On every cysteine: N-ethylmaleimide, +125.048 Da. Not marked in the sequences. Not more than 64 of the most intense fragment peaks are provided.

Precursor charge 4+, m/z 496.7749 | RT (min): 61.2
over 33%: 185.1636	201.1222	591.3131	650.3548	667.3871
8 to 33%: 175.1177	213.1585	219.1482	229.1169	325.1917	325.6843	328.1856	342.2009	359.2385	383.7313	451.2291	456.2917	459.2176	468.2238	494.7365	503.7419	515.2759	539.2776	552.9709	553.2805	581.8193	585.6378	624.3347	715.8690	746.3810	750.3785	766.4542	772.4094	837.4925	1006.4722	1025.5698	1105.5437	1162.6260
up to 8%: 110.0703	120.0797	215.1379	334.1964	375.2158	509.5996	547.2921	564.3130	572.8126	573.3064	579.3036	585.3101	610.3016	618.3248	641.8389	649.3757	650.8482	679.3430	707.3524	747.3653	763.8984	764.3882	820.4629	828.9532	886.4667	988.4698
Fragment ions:
y(1) 175.1177
y(3) 359.2385
y(4) 456.2917
y(6) 667.3871
y(6)²⁺ 334.1964
y(7) 766.4542
y(7)²⁺ 383.7313
y(8) 837.4925
y(10) 1025.5698
y(11) 1162.6260
y(11)²⁺ 581.8193
y(13)²⁺ 715.8690
y(14)²⁺ 772.4094
y(14)³⁺ 515.2759
y(15)²⁺ 828.9532
y(15)³⁺ 552.9709
y(16)²⁺ 886.4667
y(16)³⁺ 591.3131
y(17)³⁺ 624.3347
b(2) 213.1585
b(3) 328.1856
y(6)-H2O 649.3757
y(6)-H2O²⁺ 325.1917
y(6)-NH3²⁺ 325.6843
y(7)-NH3²⁺ 375.2158
y(8)-NH3 820.4629
y(11)-H2O²⁺ 572.8126
y(11)-NH3²⁺ 573.3064
y(12)-NH3²⁺ 641.8389
y(13)-NH3²⁺ 707.3524
y(14)-NH3²⁺ 763.8984
a(2) 185.1636
DL-CO internal 201.1222
DL internal 229.1169
DLL internal 342.2009
H immonium 110.0703
Plausible peptides:
* LVDLLMHHSTAVQT[-18.0106]PALR | fairly high, 90%
Modified residues: dehydration on T14
Molecular formula: C88H146N26O24S
Calculated mass: 1983.0724 Da
Error: -1.0 ppm
Measured neutral mass: 1983.070 Da
Order not shown by the fragments: M6-H7, S9-T10, Q13-T14, A16-L17

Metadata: Organisms in this study: Yarrowia lipolytica and Rhodotorula toruloides. Sample details: strain: IFO0880; material: cells; method: label-free data-dependent acquisition, Orbitrap Fusion Lumos. The sample was digested using trypsin. Fragmentation technique: HCD.